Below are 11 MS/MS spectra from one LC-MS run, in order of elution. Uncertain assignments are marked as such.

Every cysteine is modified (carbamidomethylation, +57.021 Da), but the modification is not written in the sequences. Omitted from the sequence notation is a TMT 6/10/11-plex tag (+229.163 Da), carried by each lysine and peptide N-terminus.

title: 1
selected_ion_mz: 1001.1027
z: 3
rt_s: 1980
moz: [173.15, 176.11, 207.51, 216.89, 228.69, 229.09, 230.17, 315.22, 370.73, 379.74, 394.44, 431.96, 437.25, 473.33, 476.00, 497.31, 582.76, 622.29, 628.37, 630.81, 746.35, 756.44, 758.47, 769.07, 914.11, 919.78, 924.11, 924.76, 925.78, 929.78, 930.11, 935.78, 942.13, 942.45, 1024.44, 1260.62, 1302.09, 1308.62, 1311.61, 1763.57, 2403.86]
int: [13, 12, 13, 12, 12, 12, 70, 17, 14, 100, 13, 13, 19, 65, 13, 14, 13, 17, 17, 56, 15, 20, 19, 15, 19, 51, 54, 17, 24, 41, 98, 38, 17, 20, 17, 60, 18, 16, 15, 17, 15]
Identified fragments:
y4++	379.74
cleaved tag	230.17
y2	473.33
b9	1260.62
b9++	630.81
b4	756.44
y4	758.47
y5++	437.25
y3++	315.22
b9-NH3++	622.29
b3	628.37
b12++	746.35
y4-H2O++	370.73
b2-NH3	497.31
Top hit: RQNQQSSSDSGSSSS[Phospho]S[Phospho]EDERPK
Estimated confidence: 0.20
Close rivals: RQNQQSSSDSGSSS[Phospho]S[Phospho]SEDERPK [0.15]; RQNQQSSSDSGSS[Phospho]SSS[Phospho]EDERPK [0.15]; RQNQQSSSDSGSSS[Phospho]SS[Phospho]EDERPK [0.15]
The fragments leave the site open.

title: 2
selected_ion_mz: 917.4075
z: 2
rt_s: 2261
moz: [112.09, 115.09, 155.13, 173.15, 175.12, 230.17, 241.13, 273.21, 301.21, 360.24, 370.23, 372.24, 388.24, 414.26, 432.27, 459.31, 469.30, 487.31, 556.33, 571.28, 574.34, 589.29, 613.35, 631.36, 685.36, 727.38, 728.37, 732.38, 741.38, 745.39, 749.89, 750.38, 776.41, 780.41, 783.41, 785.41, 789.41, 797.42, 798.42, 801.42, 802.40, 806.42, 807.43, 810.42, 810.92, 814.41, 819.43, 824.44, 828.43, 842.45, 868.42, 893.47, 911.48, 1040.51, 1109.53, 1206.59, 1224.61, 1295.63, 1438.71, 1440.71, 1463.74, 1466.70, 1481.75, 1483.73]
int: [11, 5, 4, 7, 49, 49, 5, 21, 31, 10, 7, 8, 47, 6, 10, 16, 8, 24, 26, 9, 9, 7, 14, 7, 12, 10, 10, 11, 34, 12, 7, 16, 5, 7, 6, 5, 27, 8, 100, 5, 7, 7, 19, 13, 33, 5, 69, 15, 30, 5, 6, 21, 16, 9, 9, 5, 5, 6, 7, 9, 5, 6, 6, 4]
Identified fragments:
cleaved tag	230.17
y1	175.12
b2	388.24
b1	301.21
b4-H2O	556.33
b3	487.31
a1	273.21
b8-H3PO4	911.48
a3	459.31
b7-H2O	824.44
b5-H2O	613.35
R-NH3 immonium	112.09
a2	360.24
y6-H3PO4	727.38
b4	574.34
b3-H2O	469.30
b2-H2O	370.23
b5	631.36
y3-H3PO4	414.26
precursor-H3PO4++	868.42
b7	842.45
b11-H3PO4	1224.61
Top hit: ASVSGPNS[Phospho]PSET[Phospho]RR
Estimated confidence: 0.60
Close rivals: ASVSGPNS[Phospho]PS[Phospho]ETRR [0.35]
The fragments leave the site open.

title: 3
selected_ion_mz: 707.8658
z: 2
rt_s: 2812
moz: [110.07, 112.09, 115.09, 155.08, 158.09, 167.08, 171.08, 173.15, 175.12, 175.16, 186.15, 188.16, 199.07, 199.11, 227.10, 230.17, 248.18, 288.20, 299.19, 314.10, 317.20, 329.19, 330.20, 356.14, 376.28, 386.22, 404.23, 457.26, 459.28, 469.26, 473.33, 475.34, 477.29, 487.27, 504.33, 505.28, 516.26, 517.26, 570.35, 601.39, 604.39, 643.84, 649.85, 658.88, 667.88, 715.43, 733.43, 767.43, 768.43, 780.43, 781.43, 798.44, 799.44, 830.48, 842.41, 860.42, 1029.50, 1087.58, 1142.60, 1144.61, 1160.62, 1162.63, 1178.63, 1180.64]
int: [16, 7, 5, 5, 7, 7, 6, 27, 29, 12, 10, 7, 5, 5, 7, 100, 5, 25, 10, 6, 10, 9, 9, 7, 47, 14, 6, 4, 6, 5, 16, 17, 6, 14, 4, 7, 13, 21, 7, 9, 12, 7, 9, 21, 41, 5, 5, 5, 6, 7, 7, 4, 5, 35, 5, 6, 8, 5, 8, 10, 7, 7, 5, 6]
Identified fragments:
cleaved tag	230.17
y1	376.28
y5	830.48
precursor-H3PO4++	658.88
y2	475.34
b2-H2O	386.22
b3-H3PO4	487.27
y3	604.39
b1	317.20
internal-PEE	356.14
b2	404.23
b6-H3PO4	842.41
y4	733.43
y6-H3PO4++	457.26
Top hit: SST[Phospho]PEEVK
Estimated confidence: 0.95
Close rivals: nothing close

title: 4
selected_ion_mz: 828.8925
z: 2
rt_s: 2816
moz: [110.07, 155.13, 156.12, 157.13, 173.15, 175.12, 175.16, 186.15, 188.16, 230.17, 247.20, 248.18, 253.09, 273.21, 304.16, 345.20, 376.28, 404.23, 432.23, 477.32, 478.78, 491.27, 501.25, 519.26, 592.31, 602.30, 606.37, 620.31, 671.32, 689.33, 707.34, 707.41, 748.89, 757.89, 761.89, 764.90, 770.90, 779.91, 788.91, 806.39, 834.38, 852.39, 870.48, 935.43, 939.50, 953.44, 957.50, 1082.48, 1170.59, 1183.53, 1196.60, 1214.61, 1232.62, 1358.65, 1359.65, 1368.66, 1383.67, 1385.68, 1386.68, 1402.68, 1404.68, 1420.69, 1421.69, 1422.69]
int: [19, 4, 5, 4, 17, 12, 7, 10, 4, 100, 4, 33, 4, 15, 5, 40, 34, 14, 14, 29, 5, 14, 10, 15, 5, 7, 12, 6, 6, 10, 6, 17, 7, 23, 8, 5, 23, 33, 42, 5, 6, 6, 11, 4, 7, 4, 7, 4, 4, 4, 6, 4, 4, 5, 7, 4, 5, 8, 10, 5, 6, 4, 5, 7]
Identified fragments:
cleaved tag	230.17
b1	345.20
y1	376.28
precursor-H3PO4++	779.91
y2	477.32
y4	707.41
b3	519.26
a3	491.27
a2	404.23
b2	432.23
y3	606.37
y5	870.48
b5-H3PO4	689.33
b3-H2O	501.25
b4-H2O	602.30
y6-H3PO4	939.50
b4	620.31
b6-H3PO4	852.39
a4	592.31
b8-H3PO4	1082.48
b9-H3PO4	1183.53
y9-H3PO4	1214.61
b7-H3PO4	953.44
Top hit: DSSTS[Phospho]YTETK
Estimated confidence: 0.90
Close rivals: DSST[Phospho]SYTETK [0.10]
The fragments leave the site open.

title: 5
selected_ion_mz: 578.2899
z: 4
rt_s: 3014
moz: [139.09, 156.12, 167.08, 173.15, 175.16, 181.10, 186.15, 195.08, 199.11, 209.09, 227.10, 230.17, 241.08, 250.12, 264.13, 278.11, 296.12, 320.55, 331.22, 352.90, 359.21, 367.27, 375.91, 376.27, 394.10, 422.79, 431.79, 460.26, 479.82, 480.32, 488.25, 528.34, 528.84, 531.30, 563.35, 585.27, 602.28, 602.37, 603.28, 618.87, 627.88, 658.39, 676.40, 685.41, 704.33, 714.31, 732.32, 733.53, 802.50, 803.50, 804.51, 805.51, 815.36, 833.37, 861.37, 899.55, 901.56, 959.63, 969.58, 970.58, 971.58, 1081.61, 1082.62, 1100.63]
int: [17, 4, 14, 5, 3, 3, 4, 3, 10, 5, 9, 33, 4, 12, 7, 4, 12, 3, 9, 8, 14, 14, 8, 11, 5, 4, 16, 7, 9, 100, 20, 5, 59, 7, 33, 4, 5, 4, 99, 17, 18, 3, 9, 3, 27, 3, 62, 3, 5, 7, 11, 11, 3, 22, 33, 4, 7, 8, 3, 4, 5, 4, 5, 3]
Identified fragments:
y4++	480.32
b3	603.28
b4	732.32
y5++	528.84
y6-H3PO4++	563.35
b5	861.37
cleaved tag	230.17
a4	704.33
a5	833.37
b2	488.25
y7-H3PO4++	627.88
y3++	431.79
b1	359.21
y2++	367.27
y1	376.27
internal-EP-CO	199.11
a1	331.22
y8-H3PO4++	676.40
internal-EP	227.10
y5+++	352.90
y4	959.63
a2	460.26
internal-EP-H2O	209.09
internal-PES[Phospho]	394.10
y3-H2O++	422.79
b3-H2O	585.27
y4+++	320.55
b4-H2O	714.31
y2	733.53
Top hit: EEDEEPES[Phospho]PPEKK
Estimated confidence: 0.99
Close rivals: nothing close

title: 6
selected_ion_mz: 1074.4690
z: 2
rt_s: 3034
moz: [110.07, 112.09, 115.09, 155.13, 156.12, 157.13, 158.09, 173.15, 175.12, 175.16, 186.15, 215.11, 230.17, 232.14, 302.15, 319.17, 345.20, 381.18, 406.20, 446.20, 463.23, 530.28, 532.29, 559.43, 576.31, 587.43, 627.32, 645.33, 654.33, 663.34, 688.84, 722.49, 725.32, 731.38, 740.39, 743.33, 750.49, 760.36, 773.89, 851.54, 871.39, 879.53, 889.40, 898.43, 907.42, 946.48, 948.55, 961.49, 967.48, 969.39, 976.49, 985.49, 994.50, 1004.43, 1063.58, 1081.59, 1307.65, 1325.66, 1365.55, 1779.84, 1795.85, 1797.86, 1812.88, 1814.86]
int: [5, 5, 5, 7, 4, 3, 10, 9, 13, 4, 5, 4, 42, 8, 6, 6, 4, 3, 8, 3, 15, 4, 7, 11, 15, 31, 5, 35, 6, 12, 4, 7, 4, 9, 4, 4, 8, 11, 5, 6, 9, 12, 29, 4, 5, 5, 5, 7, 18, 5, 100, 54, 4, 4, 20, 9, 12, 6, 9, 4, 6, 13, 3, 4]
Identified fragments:
cleaved tag	230.17
y7-H3PO4	645.33
b1	587.43
y9-H3PO4	889.40
b5-H3PO4	1063.58
y5	463.23
y6	576.31
y1	175.12
b3	879.53
b7-H3PO4	1307.65
a1	559.43
y8-H3PO4	760.36
y1-NH3	158.09
y4	406.20
b2	750.49
y2	232.14
a2	722.49
y3	319.17
a3	851.54
b7-H3PO4++	654.33
y3-NH3	302.15
b4-H3PO4	948.55
R-NH3 immonium	112.09
y2-NH3	215.11
y10-H3PO4	1004.43
y5-NH3	446.20
Top hit: KYES[Phospho]DEDS[Phospho]LGSSGR
Estimated confidence: 0.99
Close rivals: nothing close

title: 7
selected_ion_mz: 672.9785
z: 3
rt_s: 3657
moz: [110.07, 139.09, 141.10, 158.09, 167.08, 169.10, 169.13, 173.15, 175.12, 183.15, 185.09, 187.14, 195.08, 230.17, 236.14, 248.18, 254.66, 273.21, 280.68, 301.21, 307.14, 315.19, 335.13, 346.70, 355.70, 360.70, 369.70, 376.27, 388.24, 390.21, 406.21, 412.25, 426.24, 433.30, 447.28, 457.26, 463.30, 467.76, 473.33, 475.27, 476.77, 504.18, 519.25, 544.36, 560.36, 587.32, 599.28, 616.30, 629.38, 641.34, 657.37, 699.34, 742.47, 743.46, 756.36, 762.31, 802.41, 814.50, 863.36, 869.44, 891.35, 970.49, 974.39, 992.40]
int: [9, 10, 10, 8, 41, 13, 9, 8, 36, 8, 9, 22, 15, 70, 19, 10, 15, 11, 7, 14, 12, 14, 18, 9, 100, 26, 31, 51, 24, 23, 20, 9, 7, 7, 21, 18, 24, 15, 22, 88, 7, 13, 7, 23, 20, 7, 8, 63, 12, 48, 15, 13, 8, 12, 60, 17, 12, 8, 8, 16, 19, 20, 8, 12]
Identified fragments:
b3	475.27
cleaved tag	230.17
y5	616.30
y7-H3PO4	756.36
b5-H3PO4	641.34
y1	175.12
b2	388.24
y3	390.21
a3	447.28
y9-H3PO4	970.49
b3-H2O	457.26
y8-H3PO4	869.44
b1	301.21
y6-H3PO4	699.34
a1	273.21
y1-NH3	158.09
y5-NH3	599.28
y4	519.25
Top hit: ASSPS[Phospho]PLTIGT[Phospho]PESQR
Estimated confidence: 0.98
Close rivals: nothing close

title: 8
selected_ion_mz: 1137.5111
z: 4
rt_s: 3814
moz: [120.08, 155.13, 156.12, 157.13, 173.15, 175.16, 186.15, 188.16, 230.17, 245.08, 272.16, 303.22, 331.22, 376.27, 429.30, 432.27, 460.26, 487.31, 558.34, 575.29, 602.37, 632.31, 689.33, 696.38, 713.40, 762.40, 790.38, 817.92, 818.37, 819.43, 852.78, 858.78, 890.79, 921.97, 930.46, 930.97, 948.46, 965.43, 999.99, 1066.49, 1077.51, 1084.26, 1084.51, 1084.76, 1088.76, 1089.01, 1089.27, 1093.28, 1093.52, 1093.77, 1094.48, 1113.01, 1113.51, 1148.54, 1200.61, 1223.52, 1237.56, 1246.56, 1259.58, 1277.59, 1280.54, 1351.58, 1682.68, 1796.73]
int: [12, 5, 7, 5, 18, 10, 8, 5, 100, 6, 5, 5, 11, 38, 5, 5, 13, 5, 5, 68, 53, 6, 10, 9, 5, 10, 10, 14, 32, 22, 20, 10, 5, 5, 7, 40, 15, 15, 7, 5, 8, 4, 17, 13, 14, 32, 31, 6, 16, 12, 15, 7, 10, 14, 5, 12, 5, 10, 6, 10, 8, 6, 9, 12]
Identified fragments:
cleaved tag	230.17
b3	575.29
y3	602.37
y12++	930.97
y1	376.27
b6	818.37
b7	965.43
b8	1094.48
y6	948.46
y10++	817.92
y8	1148.54
b2	460.26
b9	1223.52
F immonium	120.08
b1	331.22
y4	762.40
y15-H3PO4++	1113.51
b5	689.33
a6	790.38
y9	1277.59
b10	1280.54
y7	1077.51
y6-H2O	930.46
precursor-H3PO4++++	1113.01
b11	1351.58
b4	632.31
y9-H2O	1259.58
internal-ED	245.08
y12-H2O++	921.97
a2	432.27
internal-PEKE	713.40
a1	303.22
internal-AKE	558.34
y2-H2O	487.31
a8	1066.49
internal-AK	429.30
Top hit: TEDGGEFEEGASENNAKES[Phospho]S[Phospho]PEKEAEEGCPEK
Estimated confidence: 0.50
Close rivals: TEDGGEFEEGAS[Phospho]ENNAKESS[Phospho]PEKEAEEGCPEK [0.40]; TEDGGEFEEGAS[Phospho]ENNAKES[Phospho]SPEKEAEEGCPEK [0.05]
The fragments leave the site open.

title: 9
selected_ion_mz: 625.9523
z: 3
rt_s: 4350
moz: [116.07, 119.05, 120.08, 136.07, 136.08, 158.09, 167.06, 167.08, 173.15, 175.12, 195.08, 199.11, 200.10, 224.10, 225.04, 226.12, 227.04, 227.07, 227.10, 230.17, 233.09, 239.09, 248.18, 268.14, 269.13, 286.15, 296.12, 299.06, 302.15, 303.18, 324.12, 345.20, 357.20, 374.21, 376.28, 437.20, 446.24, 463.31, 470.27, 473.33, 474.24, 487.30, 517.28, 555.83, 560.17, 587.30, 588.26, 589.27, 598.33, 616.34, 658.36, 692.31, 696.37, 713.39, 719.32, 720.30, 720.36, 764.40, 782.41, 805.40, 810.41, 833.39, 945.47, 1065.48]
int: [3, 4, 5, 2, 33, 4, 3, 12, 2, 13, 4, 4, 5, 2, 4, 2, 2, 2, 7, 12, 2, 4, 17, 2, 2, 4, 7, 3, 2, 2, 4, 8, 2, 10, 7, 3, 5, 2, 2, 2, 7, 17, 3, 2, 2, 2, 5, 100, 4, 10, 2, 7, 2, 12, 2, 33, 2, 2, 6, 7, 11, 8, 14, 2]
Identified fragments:
b3	589.27
Y immonium	136.08
b4	720.30
y4	487.30
y8-H3PO4	945.47
y1	175.12
cleaved tag	230.17
y6	713.39
y5	616.34
y3	374.21
b5	833.39
b1	345.20
b2	474.24
a4	692.31
a5	805.40
internal-PE	227.10
y7-H3PO4	782.41
a2	446.24
internal-AQ	200.10
internal-PE-CO	199.11
y2-NH3	286.15
y1-NH3	158.09
y5-H2O	598.33
y4-NH3	470.27
y6-NH3	696.37
b7-H3PO4	1065.48
y6++	357.20
y2	303.18
Top hit: DEDMLYS[Phospho]PELAQR
Estimated confidence: 0.99
Close rivals: nothing close

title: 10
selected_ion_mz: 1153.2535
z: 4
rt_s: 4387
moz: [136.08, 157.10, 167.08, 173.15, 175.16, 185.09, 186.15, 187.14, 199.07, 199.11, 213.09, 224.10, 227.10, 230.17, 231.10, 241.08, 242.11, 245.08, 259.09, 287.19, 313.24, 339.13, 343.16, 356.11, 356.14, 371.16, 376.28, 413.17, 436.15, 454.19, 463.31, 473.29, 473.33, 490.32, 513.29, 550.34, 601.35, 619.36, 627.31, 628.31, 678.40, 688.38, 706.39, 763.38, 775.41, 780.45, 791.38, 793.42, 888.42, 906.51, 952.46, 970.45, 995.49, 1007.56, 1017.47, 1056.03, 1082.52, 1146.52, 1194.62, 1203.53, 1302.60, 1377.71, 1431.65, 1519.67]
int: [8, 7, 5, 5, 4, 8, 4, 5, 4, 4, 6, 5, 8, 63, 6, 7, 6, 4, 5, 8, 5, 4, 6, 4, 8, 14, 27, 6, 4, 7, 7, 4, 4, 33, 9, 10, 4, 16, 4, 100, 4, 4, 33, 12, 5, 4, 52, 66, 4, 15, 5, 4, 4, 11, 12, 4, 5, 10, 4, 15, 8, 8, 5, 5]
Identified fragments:
b4	628.31
y5	793.42
cleaved tag	230.17
b5	791.38
y2	490.32
y4	706.39
y1	376.28
y3	619.36
y6	906.51
b9	1203.53
internal-PSGE	371.16
a5	763.38
b7	1017.47
y7	1007.56
b8	1146.52
b3	513.29
internal-PS	185.09
internal-PEE	356.14
internal-PE	227.10
Y immonium	136.08
b10	1302.60
y11	1377.71
b1	287.19
internal-EE-H2O	241.08
internal-GV	157.10
internal-TE	231.10
internal-PSG	242.11
internal-PEEG	413.17
internal-DP	213.09
y5-H2O	775.41
internal-PSG-H2O	224.10
b11	1431.65
internal-PS-H2O	167.08
internal-EE	259.09
internal-PE-CO	199.11
internal-ED	245.08
y2-NH3	473.29
y4-H2O	688.38
y3-H2O	601.35
b6	888.42
Top hit: GPEDYPEEGVEES[Phospho]SGEAS[Phospho]KYTEEDPSGETLSSENK
Estimated confidence: 0.15
Close rivals: GPEDYPEEGVEES[Phospho]S[Phospho]GEASKYTEEDPSGETLSSENK [0.15]; GPEDYPEEGVEESS[Phospho]GEAS[Phospho]KYTEEDPSGETLSSENK [0.10]; GPEDYPEEGVEES[Phospho]SGEASKYT[Phospho]EEDPSGETLSSENK [0.10]
The fragments leave the site open.

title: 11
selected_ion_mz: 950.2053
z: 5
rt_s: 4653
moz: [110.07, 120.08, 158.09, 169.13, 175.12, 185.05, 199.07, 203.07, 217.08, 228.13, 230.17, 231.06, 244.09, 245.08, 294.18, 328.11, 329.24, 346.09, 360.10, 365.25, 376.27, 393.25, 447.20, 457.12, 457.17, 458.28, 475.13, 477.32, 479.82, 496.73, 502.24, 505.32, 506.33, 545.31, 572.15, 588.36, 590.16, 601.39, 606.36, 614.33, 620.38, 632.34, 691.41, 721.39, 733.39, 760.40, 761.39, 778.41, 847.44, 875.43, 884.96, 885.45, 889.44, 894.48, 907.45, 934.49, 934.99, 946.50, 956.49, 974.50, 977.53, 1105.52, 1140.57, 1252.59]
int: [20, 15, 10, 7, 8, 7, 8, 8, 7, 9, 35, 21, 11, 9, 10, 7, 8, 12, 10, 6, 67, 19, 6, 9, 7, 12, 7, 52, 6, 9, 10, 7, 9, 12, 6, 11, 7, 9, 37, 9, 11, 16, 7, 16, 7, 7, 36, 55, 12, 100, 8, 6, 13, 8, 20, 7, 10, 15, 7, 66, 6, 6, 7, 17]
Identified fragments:
b6	875.43
y1	376.27
b7	974.50
y5	778.41
y2	477.32
y3	606.36
b5	761.39
cleaved tag	230.17
internal-DD	231.06
y6	907.45
H immonium	110.07
internal-PPVV	393.25
y9-H3PO4	1252.59
b4	632.34
y4	721.39
F immonium	120.08
a7	946.50
y6-H2O	889.44
a6	847.44
internal-DDD	346.09
b2	458.28
b3	545.31
y3-H2O	588.36
internal-PPVVIN	620.38
internal-EN	244.09
internal-PPV	294.18
b16-H3PO4++ 13C	934.99
internal-DDE	360.10
b4-H2O	614.33
internal-DE	245.08
internal-PPVVI	506.33
internal-IN	228.13
b1	329.24
internal-ES-H2O	199.07
internal-DD-CO	203.07
b15-H3PO4++	884.96
b9-H3PO4	1140.57
internal-DDDE	475.13
y5-H2O	760.40
b16-H3PO4++	934.49
b7-H2O	956.49
a5	733.39
internal-ES	217.08
y8-H3PO4	1105.52
Top hit: VESSENVPS[Phospho]PTHPPVVINAADDDEDDDDQFS[Phospho]EEGDETK
Estimated confidence: 0.85
Close rivals: VESSENVPSPT[Phospho]HPPVVINAADDDEDDDDQFS[Phospho]EEGDETK [0.05]
The fragments leave the site open.

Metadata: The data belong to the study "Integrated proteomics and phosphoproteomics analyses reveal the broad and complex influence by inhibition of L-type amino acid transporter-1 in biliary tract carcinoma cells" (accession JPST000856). Species sampled: Homo sapiens. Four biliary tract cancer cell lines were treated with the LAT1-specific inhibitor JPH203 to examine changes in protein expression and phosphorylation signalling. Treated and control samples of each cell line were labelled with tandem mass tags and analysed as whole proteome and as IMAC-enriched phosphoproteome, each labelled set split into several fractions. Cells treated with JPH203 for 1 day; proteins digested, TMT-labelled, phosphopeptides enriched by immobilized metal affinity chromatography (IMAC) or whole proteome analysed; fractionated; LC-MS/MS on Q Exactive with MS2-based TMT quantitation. Recorded for this sample: strain: KKU-055; material: biliary tract cancer cells; extract: IMAC phosphopeptide enrichment. Proteolysis was carried out with trypsin. The peptides were measured on Q Exactive.